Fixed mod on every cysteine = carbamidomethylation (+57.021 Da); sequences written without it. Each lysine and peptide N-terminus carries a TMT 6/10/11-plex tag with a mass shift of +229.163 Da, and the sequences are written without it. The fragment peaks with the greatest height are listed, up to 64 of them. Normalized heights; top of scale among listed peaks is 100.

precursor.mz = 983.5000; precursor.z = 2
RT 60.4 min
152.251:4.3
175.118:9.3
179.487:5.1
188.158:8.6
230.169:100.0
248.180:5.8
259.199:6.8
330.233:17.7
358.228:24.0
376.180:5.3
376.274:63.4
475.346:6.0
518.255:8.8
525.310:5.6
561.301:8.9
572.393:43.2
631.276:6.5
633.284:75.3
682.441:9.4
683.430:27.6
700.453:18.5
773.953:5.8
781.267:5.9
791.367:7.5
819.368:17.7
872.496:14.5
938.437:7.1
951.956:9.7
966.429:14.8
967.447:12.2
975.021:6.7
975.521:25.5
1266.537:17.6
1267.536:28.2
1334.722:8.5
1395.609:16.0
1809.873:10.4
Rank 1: QCDWFQGDQPVK, near certain, 99%
Modified residues: only the fixed ones
Formula: C82[13C]8H134N20[15N]2O25S
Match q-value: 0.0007
Protein match: Collagen alpha-3(VI) chain (Col6a3, E9PWQ3)
Position in protein: 2832-2843
Order taken from the database: G7-D8
Peaks accounted for:
* 230.169 = tag ion
* 633.284 = b(3)+
* 376.274 = y(1)+
* 572.393 = y(3)+
* 683.430 = y(4)-NH3+
* 358.228 = b(1)+
* 700.453 = y(4)+
* 330.233 = a(1)+
* 819.368 = b(4)+
* 1266.537 = b(8)+
* 966.429 = b(5)+
* 872.496 = y(6)+
* 682.441 = y(4)-H2O+
* 518.255 = b(2)+
* 791.367 = a(4)+
* 938.437 = a(5)+
* 475.346 = y(2)+

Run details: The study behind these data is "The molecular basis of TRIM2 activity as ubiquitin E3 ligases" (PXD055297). The study covers Homo sapiens and Mus musculus. Recorded for this sample: method: TMT isobaric labelling, high pH reversed-phase fractionation, nanoLC-MS/MS DDA; fraction: fraction 11. The digest was prepared with trypsin. Fragmentation was carried out by HCD.